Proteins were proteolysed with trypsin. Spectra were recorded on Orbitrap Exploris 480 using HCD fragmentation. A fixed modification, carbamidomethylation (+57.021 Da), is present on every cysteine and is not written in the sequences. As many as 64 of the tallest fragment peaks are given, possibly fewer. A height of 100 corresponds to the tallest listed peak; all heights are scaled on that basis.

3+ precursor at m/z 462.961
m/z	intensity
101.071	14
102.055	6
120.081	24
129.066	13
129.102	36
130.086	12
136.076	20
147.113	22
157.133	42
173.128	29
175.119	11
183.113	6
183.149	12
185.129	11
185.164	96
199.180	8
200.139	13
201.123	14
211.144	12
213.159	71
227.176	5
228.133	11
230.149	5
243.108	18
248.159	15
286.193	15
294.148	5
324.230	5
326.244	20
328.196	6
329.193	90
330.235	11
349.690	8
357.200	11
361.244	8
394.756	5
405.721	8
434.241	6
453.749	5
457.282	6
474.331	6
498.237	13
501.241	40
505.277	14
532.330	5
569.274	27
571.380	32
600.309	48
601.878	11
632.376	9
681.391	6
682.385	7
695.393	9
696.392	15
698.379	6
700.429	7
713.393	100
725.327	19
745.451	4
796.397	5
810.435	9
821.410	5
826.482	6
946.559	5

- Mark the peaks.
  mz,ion
157.133,a2
129.102,y1-H2O
571.380,y5
120.081,Imm-F
147.113,y1
248.159,y2
286.193,y5(2+)
130.086,y1-NH3
185.129,b2
601.878,y10(2+)
361.244,y3
700.429,y6
474.331,y4
102.055,Imm-E
457.282,b8(2+)
946.559,y8
230.149,y2-H2O

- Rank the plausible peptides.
  ALKKFVEPLITK
Certainty: high
Close rivals: none
Looks chimeric with: GANIAGFM[Oxidation]K, 2+, precursor 462.73. Ions: b2 129.066, b3 243.108, y2 294.148, y4 498.237, y5 569.274, y7 796.397